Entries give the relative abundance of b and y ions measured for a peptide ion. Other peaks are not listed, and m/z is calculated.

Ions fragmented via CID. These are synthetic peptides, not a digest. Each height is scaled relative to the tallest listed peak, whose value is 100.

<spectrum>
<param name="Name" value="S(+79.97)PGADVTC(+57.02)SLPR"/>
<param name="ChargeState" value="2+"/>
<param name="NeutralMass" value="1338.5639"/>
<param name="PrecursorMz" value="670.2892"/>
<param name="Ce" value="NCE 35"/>
<msms>
<ion x="265.058" height="15" annotation="b2"/>
<ion x="272.172" height="100" annotation="y2"/>
<ion x="322.080" height="21" annotation="b3"/>
<ion x="367.187" height="1" annotation="y6^2"/>
<ion x="385.256" height="18" annotation="y3"/>
<ion x="393.117" height="27" annotation="b4"/>
<ion x="416.721" height="3" annotation="y7^2"/>
<ion x="472.288" height="28" annotation="y4"/>
<ion x="474.234" height="3" annotation="y8^2"/>
<ion x="508.144" height="23" annotation="b5"/>
<ion x="509.753" height="56" annotation="y9^2"/>
<ion x="538.264" height="24" annotation="y10^2"/>
<ion x="586.790" height="28" annotation="y11^2"/>
<ion x="607.212" height="33" annotation="b6"/>
<ion x="632.318" height="44" annotation="y5"/>
<ion x="708.260" height="1" annotation="b7"/>
<ion x="733.366" height="88" annotation="y6"/>
<ion x="832.435" height="65" annotation="y7"/>
<ion x="868.291" height="3" annotation="b8"/>
<ion x="947.461" height="100" annotation="y8"/>
<ion x="955.323" height="3" annotation="b9"/>
<ion x="1018.499" height="38" annotation="y9"/>
<ion x="1068.407" height="7" annotation="b10"/>
<ion x="1075.520" height="10" annotation="y10"/>
<ion x="1165.459" height="6" annotation="b11"/>
</msms>
</spectrum>

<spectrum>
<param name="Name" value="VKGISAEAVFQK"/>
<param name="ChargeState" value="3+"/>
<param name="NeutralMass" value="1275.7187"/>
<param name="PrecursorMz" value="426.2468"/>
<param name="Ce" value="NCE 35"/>
<msms>
<ion x="143.100" height="6" annotation="b3^2"/>
<ion x="147.113" height="13" annotation="y1"/>
<ion x="199.642" height="8" annotation="b4^2"/>
<ion x="211.624" height="5" annotation="y3^2"/>
<ion x="228.171" height="14" annotation="b2"/>
<ion x="243.158" height="5" annotation="b5^2"/>
<ion x="261.158" height="37" annotation="y4^2"/>
<ion x="275.171" height="14" annotation="y2"/>
<ion x="278.676" height="20" annotation="b6^2"/>
<ion x="285.192" height="2" annotation="b3"/>
<ion x="296.676" height="54" annotation="y5^2"/>
<ion x="343.198" height="67" annotation="b7^2"/>
<ion x="361.198" height="16" annotation="y6^2"/>
<ion x="378.716" height="63" annotation="b8^2"/>
<ion x="396.716" height="19" annotation="y7^2"/>
<ion x="398.276" height="37" annotation="b4"/>
<ion x="440.232" height="25" annotation="y8^2"/>
<ion x="485.308" height="13" annotation="b5"/>
<ion x="496.774" height="4" annotation="y9^2"/>
<ion x="501.785" height="8" annotation="b10^2"/>
<ion x="521.308" height="100" annotation="y4"/>
<ion x="525.285" height="52" annotation="y10^2"/>
<ion x="556.345" height="33" annotation="b6"/>
<ion x="565.814" height="20" annotation="b11^2"/>
<ion x="589.332" height="20" annotation="y11^2"/>
<ion x="592.345" height="90" annotation="y5"/>
<ion x="685.388" height="42" annotation="b7"/>
<ion x="721.388" height="17" annotation="y6"/>
<ion x="756.425" height="40" annotation="b8"/>
<ion x="855.493" height="3" annotation="b9"/>
</msms>
</spectrum>

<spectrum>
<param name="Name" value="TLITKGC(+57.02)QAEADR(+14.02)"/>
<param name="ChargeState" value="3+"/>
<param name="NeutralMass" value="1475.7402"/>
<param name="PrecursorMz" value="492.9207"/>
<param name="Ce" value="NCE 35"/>
<msms>
<ion x="215.139" height="11" annotation="b2"/>
<ion x="328.223" height="2" annotation="b3"/>
<ion x="375.199" height="1" annotation="y3"/>
<ion x="460.698" height="1" annotation="y8^2"/>
<ion x="504.241" height="1" annotation="y4"/>
<ion x="524.746" height="2" annotation="y9^2"/>
<ion x="575.278" height="18" annotation="y5"/>
<ion x="631.812" height="100" annotation="y11^2"/>
<ion x="688.354" height="1" annotation="y12^2"/>
</msms>
</spectrum>

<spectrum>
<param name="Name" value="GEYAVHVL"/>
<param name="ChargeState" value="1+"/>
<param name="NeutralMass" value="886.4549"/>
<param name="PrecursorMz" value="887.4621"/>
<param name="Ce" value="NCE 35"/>
<msms>
<ion x="368.229" height="10" annotation="y3"/>
<ion x="467.298" height="2" annotation="y4"/>
<ion x="520.240" height="2" annotation="b5"/>
<ion x="538.335" height="2" annotation="y5"/>
<ion x="657.299" height="27" annotation="b6"/>
<ion x="701.398" height="5" annotation="y6"/>
<ion x="756.367" height="100" annotation="b7"/>
</msms>
</spectrum>

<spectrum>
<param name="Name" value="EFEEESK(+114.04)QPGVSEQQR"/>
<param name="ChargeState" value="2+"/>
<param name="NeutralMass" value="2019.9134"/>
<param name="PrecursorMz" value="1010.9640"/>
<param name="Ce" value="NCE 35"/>
<msms>
<ion x="406.161" height="2" annotation="b3"/>
<ion x="431.236" height="3" annotation="y3"/>
<ion x="535.203" height="1" annotation="b4"/>
<ion x="560.279" height="3" annotation="y4"/>
<ion x="561.241" height="1" annotation="b8^2"/>
<ion x="647.311" height="25" annotation="y5"/>
<ion x="664.246" height="3" annotation="b5"/>
<ion x="746.379" height="3" annotation="y6"/>
<ion x="751.278" height="2" annotation="b6"/>
<ion x="803.401" height="4" annotation="y7"/>
<ion x="808.387" height="3" annotation="y13^2"/>
<ion x="872.908" height="3" annotation="y14^2"/>
<ion x="900.453" height="100" annotation="y8"/>
<ion x="946.443" height="17" annotation="y15^2"/>
<ion x="993.416" height="28" annotation="b7"/>
<ion x="1028.512" height="13" annotation="y9"/>
<ion x="1121.475" height="23" annotation="b8"/>
<ion x="1270.650" height="5" annotation="y10"/>
<ion x="1357.682" height="8" annotation="y11"/>
<ion x="1374.617" height="10" annotation="b11"/>
<ion x="1461.649" height="1" annotation="b12"/>
<ion x="1486.724" height="2" annotation="y12"/>
<ion x="1590.692" height="1" annotation="b13"/>
<ion x="1846.809" height="2" annotation="b15"/>
</msms>
</spectrum>

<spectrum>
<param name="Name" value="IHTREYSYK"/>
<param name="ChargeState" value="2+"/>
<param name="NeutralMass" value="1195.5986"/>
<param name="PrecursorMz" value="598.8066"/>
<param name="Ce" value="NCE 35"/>
<msms>
<ion x="251.150" height="33" annotation="b2"/>
<ion x="280.639" height="1" annotation="y4^2"/>
<ion x="310.176" height="22" annotation="y2"/>
<ion x="352.198" height="7" annotation="b3"/>
<ion x="397.208" height="23" annotation="y3"/>
<ion x="400.706" height="4" annotation="b6^2"/>
<ion x="444.222" height="10" annotation="b7^2"/>
<ion x="473.735" height="6" annotation="y7^2"/>
<ion x="508.299" height="18" annotation="b4"/>
<ion x="525.754" height="60" annotation="b8^2"/>
<ion x="542.265" height="100" annotation="y8^2"/>
<ion x="560.271" height="48" annotation="y4"/>
<ion x="637.342" height="39" annotation="b5"/>
<ion x="689.314" height="7" annotation="y5"/>
<ion x="800.405" height="27" annotation="b6"/>
<ion x="845.415" height="14" annotation="y6"/>
<ion x="887.437" height="31" annotation="b7"/>
<ion x="946.463" height="75" annotation="y7"/>
<ion x="1050.500" height="79" annotation="b8"/>
<ion x="1083.522" height="3" annotation="y8"/>
</msms>
</spectrum>

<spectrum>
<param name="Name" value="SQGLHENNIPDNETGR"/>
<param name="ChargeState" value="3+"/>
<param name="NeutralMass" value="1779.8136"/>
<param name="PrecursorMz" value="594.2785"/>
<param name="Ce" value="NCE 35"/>
<msms>
<ion x="386.203" height="2" annotation="b4"/>
<ion x="394.680" height="45" annotation="y7^2"/>
<ion x="440.699" height="13" annotation="b8^2"/>
<ion x="451.222" height="2" annotation="y8^2"/>
<ion x="497.241" height="61" annotation="b9^2"/>
<ion x="545.767" height="2" annotation="b10^2"/>
<ion x="576.274" height="4" annotation="y5"/>
<ion x="691.301" height="2" annotation="y6"/>
<ion x="783.369" height="3" annotation="y14^2"/>
<ion x="788.353" height="100" annotation="y7"/>
<ion x="880.391" height="10" annotation="b8"/>
<ion x="993.475" height="15" annotation="b9"/>
</msms>
</spectrum>

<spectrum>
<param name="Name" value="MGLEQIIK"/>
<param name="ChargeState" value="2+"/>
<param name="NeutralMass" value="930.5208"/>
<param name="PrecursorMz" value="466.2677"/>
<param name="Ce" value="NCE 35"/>
<msms>
<ion x="147.113" height="9" annotation="y1"/>
<ion x="189.069" height="17" annotation="b2"/>
<ion x="260.197" height="10" annotation="y2"/>
<ion x="302.153" height="16" annotation="b3"/>
<ion x="372.237" height="9" annotation="y6^2"/>
<ion x="373.281" height="8" annotation="y3"/>
<ion x="400.747" height="1" annotation="y7^2"/>
<ion x="431.196" height="7" annotation="b4"/>
<ion x="501.340" height="15" annotation="y4"/>
<ion x="559.254" height="3" annotation="b5"/>
<ion x="630.382" height="47" annotation="y5"/>
<ion x="672.339" height="9" annotation="b6"/>
<ion x="743.466" height="33" annotation="y6"/>
<ion x="785.423" height="21" annotation="b7"/>
<ion x="800.488" height="100" annotation="y7"/>
</msms>
</spectrum>

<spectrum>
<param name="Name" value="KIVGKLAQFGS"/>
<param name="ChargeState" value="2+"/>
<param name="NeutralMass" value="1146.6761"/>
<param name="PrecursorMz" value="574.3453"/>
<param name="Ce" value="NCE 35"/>
<msms>
<ion x="242.186" height="18" annotation="b2"/>
<ion x="310.140" height="8" annotation="y3"/>
<ion x="341.255" height="13" annotation="b3"/>
<ion x="355.750" height="2" annotation="b7^2"/>
<ion x="375.711" height="4" annotation="y7^2"/>
<ion x="398.276" height="4" annotation="b4"/>
<ion x="404.222" height="3" annotation="y8^2"/>
<ion x="419.779" height="5" annotation="b8^2"/>
<ion x="438.198" height="5" annotation="y4"/>
<ion x="453.756" height="1" annotation="y9^2"/>
<ion x="493.313" height="20" annotation="b9^2"/>
<ion x="509.235" height="7" annotation="y5"/>
<ion x="510.298" height="5" annotation="y10^2"/>
<ion x="521.824" height="100" annotation="b10^2"/>
<ion x="526.371" height="8" annotation="b5"/>
<ion x="622.320" height="5" annotation="y6"/>
<ion x="639.455" height="7" annotation="b6"/>
<ion x="710.492" height="11" annotation="b7"/>
<ion x="750.414" height="6" annotation="y7"/>
<ion x="807.436" height="40" annotation="y8"/>
<ion x="838.551" height="18" annotation="b8"/>
<ion x="906.504" height="88" annotation="y9"/>
<ion x="985.619" height="2" annotation="b9"/>
<ion x="1042.641" height="2" annotation="b10"/>
</msms>
</spectrum>

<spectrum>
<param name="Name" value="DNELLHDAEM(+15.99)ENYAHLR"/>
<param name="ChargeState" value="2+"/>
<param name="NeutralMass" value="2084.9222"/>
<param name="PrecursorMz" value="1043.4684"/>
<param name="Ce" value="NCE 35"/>
<msms>
<ion x="359.120" height="9" annotation="b3"/>
<ion x="425.262" height="28" annotation="y3"/>
<ion x="454.709" height="6" annotation="b8^2"/>
<ion x="472.204" height="18" annotation="b4"/>
<ion x="496.299" height="22" annotation="y4"/>
<ion x="525.245" height="1" annotation="y8^2"/>
<ion x="585.288" height="13" annotation="b5"/>
<ion x="592.748" height="3" annotation="b10^2"/>
<ion x="657.269" height="4" annotation="b11^2"/>
<ion x="659.362" height="18" annotation="y5"/>
<ion x="682.799" height="4" annotation="y11^2"/>
<ion x="714.291" height="1" annotation="b12^2"/>
<ion x="722.347" height="34" annotation="b6"/>
<ion x="751.328" height="35" annotation="y12^2"/>
<ion x="773.405" height="37" annotation="y6"/>
<ion x="795.822" height="4" annotation="b13^2"/>
<ion x="807.870" height="19" annotation="y13^2"/>
<ion x="831.341" height="3" annotation="b14^2"/>
<ion x="837.374" height="69" annotation="b7"/>
<ion x="864.412" height="26" annotation="y14^2"/>
<ion x="899.870" height="2" annotation="b15^2"/>
<ion x="902.448" height="24" annotation="y7"/>
<ion x="908.411" height="24" annotation="b8"/>
<ion x="928.933" height="7" annotation="y15^2"/>
<ion x="956.413" height="5" annotation="b16^2"/>
<ion x="985.955" height="100" annotation="y16^2"/>
<ion x="1037.453" height="1" annotation="b9"/>
<ion x="1049.483" height="8" annotation="y8"/>
<ion x="1178.526" height="25" annotation="y9"/>
<ion x="1184.489" height="8" annotation="b10"/>
<ion x="1249.563" height="74" annotation="y10"/>
<ion x="1313.531" height="18" annotation="b11"/>
<ion x="1364.590" height="73" annotation="y11"/>
<ion x="1427.574" height="9" annotation="b12"/>
<ion x="1501.649" height="65" annotation="y12"/>
<ion x="1590.638" height="11" annotation="b13"/>
<ion x="1614.733" height="15" annotation="y13"/>
<ion x="1661.675" height="10" annotation="b14"/>
<ion x="1798.734" height="11" annotation="b15"/>
<ion x="1911.818" height="11" annotation="b16"/>
</msms>
</spectrum>